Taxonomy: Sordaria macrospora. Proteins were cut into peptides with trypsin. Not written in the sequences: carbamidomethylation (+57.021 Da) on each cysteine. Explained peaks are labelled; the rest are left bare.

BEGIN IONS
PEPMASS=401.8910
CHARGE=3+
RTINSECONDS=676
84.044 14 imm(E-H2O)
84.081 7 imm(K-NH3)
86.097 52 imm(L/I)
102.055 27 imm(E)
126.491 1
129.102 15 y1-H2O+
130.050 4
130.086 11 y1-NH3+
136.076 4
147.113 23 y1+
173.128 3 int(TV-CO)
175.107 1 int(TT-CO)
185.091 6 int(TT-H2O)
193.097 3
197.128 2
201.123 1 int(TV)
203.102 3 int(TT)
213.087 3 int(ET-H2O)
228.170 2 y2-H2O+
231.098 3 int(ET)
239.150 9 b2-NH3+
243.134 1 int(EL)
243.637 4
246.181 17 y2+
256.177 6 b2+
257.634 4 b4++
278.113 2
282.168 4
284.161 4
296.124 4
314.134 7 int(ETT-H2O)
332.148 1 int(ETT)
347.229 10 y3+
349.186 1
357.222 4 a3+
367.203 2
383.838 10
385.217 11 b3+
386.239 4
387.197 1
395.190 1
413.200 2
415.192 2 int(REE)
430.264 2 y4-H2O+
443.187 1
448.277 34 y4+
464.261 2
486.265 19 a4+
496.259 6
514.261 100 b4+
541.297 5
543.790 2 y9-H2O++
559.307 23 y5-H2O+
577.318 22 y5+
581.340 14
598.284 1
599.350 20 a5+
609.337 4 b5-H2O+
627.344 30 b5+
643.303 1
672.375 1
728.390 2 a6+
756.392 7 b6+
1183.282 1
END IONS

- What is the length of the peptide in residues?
  10 residues in total.

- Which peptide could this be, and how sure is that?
  VREELETTVK
Confidence: firm, 99%

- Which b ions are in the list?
  b2, b3, b4, b5 and b6.